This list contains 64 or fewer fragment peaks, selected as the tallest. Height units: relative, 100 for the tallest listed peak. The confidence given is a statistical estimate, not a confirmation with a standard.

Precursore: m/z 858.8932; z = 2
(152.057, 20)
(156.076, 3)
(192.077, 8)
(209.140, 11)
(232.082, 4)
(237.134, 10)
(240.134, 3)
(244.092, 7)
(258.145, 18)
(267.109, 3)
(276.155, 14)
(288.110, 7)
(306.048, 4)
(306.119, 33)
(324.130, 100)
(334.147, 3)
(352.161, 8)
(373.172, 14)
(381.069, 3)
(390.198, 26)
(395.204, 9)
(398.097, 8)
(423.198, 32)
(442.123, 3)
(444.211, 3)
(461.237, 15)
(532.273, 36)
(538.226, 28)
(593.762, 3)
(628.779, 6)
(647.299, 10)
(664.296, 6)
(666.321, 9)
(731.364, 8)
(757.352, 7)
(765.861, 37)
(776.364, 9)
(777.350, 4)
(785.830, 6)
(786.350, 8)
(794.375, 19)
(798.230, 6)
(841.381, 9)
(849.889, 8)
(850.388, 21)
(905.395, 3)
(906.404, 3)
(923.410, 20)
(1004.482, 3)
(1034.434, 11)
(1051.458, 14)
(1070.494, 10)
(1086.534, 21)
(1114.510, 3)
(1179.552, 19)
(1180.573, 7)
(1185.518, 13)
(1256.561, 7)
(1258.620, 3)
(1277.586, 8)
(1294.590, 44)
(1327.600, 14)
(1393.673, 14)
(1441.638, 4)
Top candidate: GEHVDKQEFDAANEK
Certainty: confident, 99%
Modified residues: none; Chemical formula: C72H109N21O28; Theoretical neutral mass: 1715.7751 Da; Precursor error: -1.9 ppm; Bond coverage: 13 of 14; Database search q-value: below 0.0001; Protein match: DNA-directed RNA polymerase subunit beta' (rpoC, Q5LMQ6); Organism: Ruegeria pomeroyi
Explained peaks: b3 (324.130), y11 (1294.590), y13^2+ (765.861), y5 (532.273), b3-18 (306.119), b4 (423.198), b5 (538.226), y3 (390.198), parent-17^2+ (850.388), b8 (923.410), y10 (1179.552), b7 (794.375), y2-18 (258.145), y4 (461.237), y3-17 (373.172), y12 (1393.673), y2 (276.155), y9 (1051.458), b12 (1327.600), b10 (1185.518), internal-HV-28 (209.140), y9-17 (1034.434), internal-HV (237.134), b9 (1070.494), y6 (647.299), b7-18 (776.364), a4 (395.204), b6 (666.321), parent-18^2+ (849.889), internal-HVD (352.161), y11-17 (1277.586), internal-NE (244.092), b11 (1256.561), y13-17^2+ (757.352), b14^2+ (785.830), b12^2+ (664.296), b11^2+ (628.779), b7-17 (777.350), b13 (1441.638), b8-17 (906.404), b8-18 (905.395), y4-17 (444.211), internal-EH (267.109)

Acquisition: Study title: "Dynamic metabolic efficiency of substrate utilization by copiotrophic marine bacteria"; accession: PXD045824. Species listed for the study: Alteromonas macleodii and Ruegeria pomeroyi DSS-3. Proteolytic enzyme: trypsin. These spectra were measured on Orbitrap Fusion.